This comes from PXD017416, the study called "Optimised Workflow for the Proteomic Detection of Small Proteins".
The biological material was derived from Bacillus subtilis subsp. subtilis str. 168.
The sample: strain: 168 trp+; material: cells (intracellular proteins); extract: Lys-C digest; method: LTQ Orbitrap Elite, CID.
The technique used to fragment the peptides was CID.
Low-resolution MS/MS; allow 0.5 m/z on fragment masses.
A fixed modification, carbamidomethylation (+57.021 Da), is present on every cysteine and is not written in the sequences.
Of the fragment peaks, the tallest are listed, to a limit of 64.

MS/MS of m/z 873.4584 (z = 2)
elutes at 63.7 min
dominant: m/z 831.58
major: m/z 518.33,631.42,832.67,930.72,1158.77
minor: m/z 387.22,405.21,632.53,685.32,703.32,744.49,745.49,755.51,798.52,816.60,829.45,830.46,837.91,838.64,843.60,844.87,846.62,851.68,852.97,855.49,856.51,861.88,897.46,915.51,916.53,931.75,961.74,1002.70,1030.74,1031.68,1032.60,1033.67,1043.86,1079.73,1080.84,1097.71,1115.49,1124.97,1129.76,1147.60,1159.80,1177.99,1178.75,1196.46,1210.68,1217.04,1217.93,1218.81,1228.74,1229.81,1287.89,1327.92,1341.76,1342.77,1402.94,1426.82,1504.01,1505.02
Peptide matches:
#1 EITDEDLVSLILEEK: confident, 99%
Modifications: none
Molecular formula: C76H128N16O30
Calculated monoisotopic mass: 1744.8982 Da
Precursor error: +2.3 ppm
Explained intensity: 65%
Bond coverage: 11 of 14
Protein match: 2-isopropylmalate synthase (leuA, P94565)
Neutral mass: 1744.902 Da
Residues whose order the peaks leave open: E1-I2, E13-K15
Peak identities: {"y3-H2O": 387.22, "y3": 405.21, "y4": 518.33, "y5": 631.42, "y5 iso1": 632.53, "b6-H2O": 685.32, "b6": 703.32, "y6": 744.49, "y6 iso1": 745.49, "b7-H2O": 798.52, "b7": 816.60, "y7": 831.58, "y7 iso1": 832.67, "b8-H2O": 897.46, "b8": 915.51, "b8 iso1": 916.53, "y8": 930.72, "y8 iso1": 931.75, "b9": 1002.70, "y9": 1043.86, "b10-H2O": 1097.71, "b10": 1115.49, "y10": 1158.77, "y10 iso1": 1159.80, "b11-H2O": 1210.68, "b11": 1228.74, "b11 iso1": 1229.81, "y11": 1287.89, "b12": 1341.76, "b12 iso1": 1342.77, "y12": 1402.94, "y13": 1504.01, "y13 iso1": 1505.02}